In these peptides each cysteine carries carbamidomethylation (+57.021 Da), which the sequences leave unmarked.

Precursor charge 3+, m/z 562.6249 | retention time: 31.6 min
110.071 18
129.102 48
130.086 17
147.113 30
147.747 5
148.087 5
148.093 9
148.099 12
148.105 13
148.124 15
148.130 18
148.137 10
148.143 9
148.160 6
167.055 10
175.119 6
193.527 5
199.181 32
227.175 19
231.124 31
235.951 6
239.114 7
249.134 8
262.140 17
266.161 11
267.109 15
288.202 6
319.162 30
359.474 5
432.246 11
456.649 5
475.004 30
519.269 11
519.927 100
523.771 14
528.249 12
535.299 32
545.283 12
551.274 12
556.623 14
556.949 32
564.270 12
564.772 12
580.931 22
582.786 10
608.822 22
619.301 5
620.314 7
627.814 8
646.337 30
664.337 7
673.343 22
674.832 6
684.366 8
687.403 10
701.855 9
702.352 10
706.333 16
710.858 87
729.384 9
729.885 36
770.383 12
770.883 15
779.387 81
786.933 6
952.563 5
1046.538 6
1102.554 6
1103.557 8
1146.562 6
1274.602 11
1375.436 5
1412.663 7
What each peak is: 110.071 (imm. H) | 129.102 (y(1)-H2O) | 130.086 (y(1)-NH3) | 147.113 (y(1)) | 249.134 (b(2)-NH3) | 262.140 (y(2)) | 266.161 (b(2)) | 319.162 (y(3)) | 432.246 (y(4)) | 519.927 (y(14)^3+) | 556.623 (parent-H2O^3+) | 556.949 (parent-NH3^3+) | 608.822 (y(11)-H2O^2+) | 619.301 (b(11)-NH3^2+) | 627.814 (b(11)^2+) | 646.337 (y(12)^2+) | 687.403 (y(7)) | 701.855 (y(13)-H2O^2+) | 702.352 (y(13)-H2O^2+ isotope) | 710.858 (y(13)^2+) | 770.383 (b(14)^2+) | 770.883 (b(14)^2+ isotope) | 779.387 (y(14)^2+)
Potential peptides:
1. KHEGFERDLAALGDK - very strong
Explained intensity: 51%
Bond coverage: 8 of 14
Taxon: Homo sapiens
Neutral mass: 1684.853 Da
Residues whose order the peaks leave open: G4-D8, L9-A11

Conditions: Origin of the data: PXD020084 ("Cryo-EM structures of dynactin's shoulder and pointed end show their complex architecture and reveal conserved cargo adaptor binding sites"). The sample was sourced from Homo sapiens. Purified dynactin crosslinked with BS3, acetone precipitated, reduced, alkylated, Lys-C/trypsin digested; crosslinks enriched by SCX or peptide SEC fractionation; nanoLC on 50 cm EASY-Spray column, Orbitrap Fusion Lumos data-dependent acquisition. The sample: run type: fraction series; material: purified dynactin complex from brain; treatment: BS3 crosslinking; dose: 1.5 mM BS3; time: 2 hours crosslinking at 4 °C; extract: strong cation exchange crosslink enrichment; fraction: SCX fractions 24-27. Proteolysis was carried out with trypsin. What were the spectra measured on? Orbitrap Fusion Lumos.